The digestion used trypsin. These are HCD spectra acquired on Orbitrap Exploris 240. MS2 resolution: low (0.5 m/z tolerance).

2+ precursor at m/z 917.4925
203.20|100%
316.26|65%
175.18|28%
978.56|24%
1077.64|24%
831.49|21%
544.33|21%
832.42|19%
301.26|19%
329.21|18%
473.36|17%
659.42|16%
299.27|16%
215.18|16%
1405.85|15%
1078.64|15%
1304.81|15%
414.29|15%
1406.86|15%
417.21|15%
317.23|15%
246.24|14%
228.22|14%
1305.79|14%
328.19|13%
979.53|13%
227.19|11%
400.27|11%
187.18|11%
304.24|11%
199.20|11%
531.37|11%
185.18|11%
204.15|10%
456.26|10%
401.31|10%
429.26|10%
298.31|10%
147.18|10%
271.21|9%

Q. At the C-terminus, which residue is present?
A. K = lysine.

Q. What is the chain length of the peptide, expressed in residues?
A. Its length is 18 residues.

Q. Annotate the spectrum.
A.
147.18 → y1 +K
246.24 → y2 +V
473.36 → y4 +NL
544.33 → y5 +A
659.42 → y6 +D
831.49 → y8 +GD
978.56 → y9 +F
1077.64 → y10 +V
1304.81 → y13 +GGI
1405.85 → y14 +T
203.20 → b2 +MA
316.26 → b3 +I
429.26 → b4 +L
228.22 → y2-H2O
456.26 → y4-NH3
185.18 → b2-H2O
298.31 → b3-H2O
175.18 → a2
979.53 → y9 13C
1078.64 → y10 13C
1305.79 → y13 13C
1406.86 → y14 13C

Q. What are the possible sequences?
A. {"MAILTGGIVFGDDANLVK": 0.99}